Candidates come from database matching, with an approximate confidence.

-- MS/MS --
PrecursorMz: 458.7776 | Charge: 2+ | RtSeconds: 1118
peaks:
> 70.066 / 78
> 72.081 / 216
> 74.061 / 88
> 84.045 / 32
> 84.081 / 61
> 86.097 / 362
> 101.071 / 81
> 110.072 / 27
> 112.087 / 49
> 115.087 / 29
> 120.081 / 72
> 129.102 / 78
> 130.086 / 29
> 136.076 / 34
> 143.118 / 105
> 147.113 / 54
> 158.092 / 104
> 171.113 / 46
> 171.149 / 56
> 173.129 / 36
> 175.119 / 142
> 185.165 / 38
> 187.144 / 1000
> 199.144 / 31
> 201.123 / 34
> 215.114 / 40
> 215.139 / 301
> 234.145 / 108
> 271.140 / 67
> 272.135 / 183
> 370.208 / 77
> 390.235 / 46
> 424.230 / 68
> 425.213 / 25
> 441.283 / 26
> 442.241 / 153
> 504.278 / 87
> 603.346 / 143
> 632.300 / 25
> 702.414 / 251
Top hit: TIVVNGVSK
Confidence in the match: 0.99
Also possible: none found
PTMs: none; Calculated monoisotopic mass: 915.5389 Da; Backbone bonds with an ion: 6 of 8; From protein: Aminotransferase (Cthe_0755, A3DDG1); Specificity: one end was not made by the enzyme; Order not fixed by the main ion series: T1-I2, G6-V7
Fragment ions: 72.081 [imm. V], 74.061 [a1], 84.081 [imm. K-NH3], 86.097 [imm. L/I], 129.102 [y1-H2O], 130.086 [y1-NH3], 147.113 [y1], 171.149 [VV-CO internal], 187.144 [a2], 199.144 [VV internal], 215.139 [b2], 234.145 [y2], 271.140 [VNG internal], 370.208 [VVNG internal], 390.235 [y4], 504.278 [y5], 603.346 [y6], 702.414 [y7]

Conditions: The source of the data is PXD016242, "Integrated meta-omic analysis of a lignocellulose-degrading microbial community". Experimental condition: organism: SEM1b microbial consortium (Ruminiclostridium thermocellum, Coprothermobacter proteolyticus, Methanothermobacter thermautotrophicus and others); material: cells from culture; medium: spruce cellulose medium; time: 23 h. The digest was prepared with trypsin. Acquired on Q Exactive with HCD.